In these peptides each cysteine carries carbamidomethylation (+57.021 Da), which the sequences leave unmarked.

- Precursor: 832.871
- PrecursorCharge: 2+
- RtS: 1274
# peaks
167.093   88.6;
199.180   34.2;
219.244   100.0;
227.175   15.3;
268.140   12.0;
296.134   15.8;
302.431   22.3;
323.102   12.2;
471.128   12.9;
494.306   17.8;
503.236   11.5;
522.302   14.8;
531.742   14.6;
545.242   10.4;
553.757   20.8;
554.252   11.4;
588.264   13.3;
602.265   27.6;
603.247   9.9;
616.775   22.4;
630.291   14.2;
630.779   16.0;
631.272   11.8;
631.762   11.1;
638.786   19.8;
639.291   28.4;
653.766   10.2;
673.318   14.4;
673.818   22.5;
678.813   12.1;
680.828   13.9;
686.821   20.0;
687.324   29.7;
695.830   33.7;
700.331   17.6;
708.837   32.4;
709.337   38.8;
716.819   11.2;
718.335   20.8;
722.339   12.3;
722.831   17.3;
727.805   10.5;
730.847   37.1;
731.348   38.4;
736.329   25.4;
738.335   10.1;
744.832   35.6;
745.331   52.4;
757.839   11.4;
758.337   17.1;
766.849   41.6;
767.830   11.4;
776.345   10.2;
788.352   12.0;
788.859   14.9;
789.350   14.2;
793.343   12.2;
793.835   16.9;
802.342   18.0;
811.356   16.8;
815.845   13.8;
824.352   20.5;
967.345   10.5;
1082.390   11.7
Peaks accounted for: nothing assigned
Possible identities: not identified
Measured neutral mass: 1663.727 Da

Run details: Derived from Plasmodium falciparum 3D7. Cleavage enzyme: trypsin. Run on Q Exactive HF, fragmented with HCD.